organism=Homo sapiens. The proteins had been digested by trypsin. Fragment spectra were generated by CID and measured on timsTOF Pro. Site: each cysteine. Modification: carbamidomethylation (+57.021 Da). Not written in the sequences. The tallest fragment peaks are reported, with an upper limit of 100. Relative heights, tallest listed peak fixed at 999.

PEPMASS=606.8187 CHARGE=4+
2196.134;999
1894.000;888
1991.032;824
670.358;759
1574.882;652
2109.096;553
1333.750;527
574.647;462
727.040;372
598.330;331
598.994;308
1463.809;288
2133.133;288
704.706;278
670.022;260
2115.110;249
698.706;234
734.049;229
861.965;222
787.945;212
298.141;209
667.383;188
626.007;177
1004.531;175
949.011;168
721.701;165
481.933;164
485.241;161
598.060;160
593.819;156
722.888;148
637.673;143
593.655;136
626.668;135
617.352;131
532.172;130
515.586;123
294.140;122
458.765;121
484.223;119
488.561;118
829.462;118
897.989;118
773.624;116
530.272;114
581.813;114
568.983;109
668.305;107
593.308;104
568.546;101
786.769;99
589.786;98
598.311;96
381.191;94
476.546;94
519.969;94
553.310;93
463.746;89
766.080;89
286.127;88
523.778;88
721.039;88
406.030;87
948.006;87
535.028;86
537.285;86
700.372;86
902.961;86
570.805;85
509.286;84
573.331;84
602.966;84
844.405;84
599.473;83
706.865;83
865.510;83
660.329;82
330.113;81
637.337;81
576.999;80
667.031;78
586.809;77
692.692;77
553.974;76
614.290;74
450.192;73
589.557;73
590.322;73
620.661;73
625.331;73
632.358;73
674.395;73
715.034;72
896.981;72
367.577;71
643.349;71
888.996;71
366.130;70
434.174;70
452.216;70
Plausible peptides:
- EVSTNTAM(+15.99)IQTSKTEITELRR (confidence 99%)
Mods: oxidation on M8
Calculated mass: 2423.2326 Da
Precursor mass error: +5.4 ppm
Explained intensity: 41%
Bond coverage: 12 of 20
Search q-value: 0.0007
Protein: Keratin, type I cytoskeletal 13 (KRT13, P13646)
Protein's organism: Homo sapiens
Order not fixed by the main ion series: E1-V2, I9-Q10, T11-S12, E15-I16, T17-R21
Peak assignments:
2196.134  y19
1894.000  y16
1991.032  y17-NH3
1574.882  y13
2109.096  y18
1333.750  y11
574.647  y14+++
598.330  y15+++
670.022  y17+++
787.945  y13++
298.141  b3-H2O
667.383  y11++
1004.531  y17++
722.888  y12-NH3++
458.765  y7++
509.286  y8++
573.331  y9++
614.290  b6-H2O
674.395  y5
896.981  y15++
434.174  internal NTAM(+15.99)